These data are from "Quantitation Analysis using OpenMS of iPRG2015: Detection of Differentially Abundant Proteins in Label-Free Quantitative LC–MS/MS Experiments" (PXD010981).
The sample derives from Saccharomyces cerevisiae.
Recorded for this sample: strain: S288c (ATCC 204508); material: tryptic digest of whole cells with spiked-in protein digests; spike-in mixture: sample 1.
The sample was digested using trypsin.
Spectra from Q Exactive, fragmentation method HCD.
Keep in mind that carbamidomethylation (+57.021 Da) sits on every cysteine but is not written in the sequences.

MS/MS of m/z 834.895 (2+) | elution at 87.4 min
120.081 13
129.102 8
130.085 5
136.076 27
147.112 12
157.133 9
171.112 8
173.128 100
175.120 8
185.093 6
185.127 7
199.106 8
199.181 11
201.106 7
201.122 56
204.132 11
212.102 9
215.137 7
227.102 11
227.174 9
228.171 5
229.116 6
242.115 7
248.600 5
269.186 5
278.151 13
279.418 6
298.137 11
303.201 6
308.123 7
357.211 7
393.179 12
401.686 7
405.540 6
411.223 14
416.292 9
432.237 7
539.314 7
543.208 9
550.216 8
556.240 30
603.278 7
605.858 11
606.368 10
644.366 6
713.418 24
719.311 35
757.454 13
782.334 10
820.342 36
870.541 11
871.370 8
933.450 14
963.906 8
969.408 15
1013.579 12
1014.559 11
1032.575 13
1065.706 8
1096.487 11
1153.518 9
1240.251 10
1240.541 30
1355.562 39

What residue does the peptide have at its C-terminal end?
Lysine, K.

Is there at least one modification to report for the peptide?
No, none.

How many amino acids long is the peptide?
It has 14 residues.

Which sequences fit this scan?
SLIDSGYLTYYDMK
Estimated confidence: 0.99
Other candidates: n/a

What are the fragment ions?
129.102 (y1-H2O), 130.085 (y1-NH3), 136.076 (imm Y), 147.112 (y1), 173.128 (a2), 199.181 (int. LI-CO), 201.122 (b2), 215.137 (int. LT), 227.174 (int. LI), 229.116 (int. ID), 278.151 (y2), 308.123 (int. SGY), 393.179 (y3), 411.223 (b4-H2O), 543.208 (int. TYYD), 556.240 (y4), 719.311 (y5), 820.342 (y6), 933.450 (y7), 1096.487 (y8), 1153.518 (y9), 1240.541 (y10), 1355.562 (y11)

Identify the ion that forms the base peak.
The identity of the m/z 173.128 peak is a2: the first 2 residues (SL), charge 1+, minus CO.

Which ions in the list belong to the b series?
b2.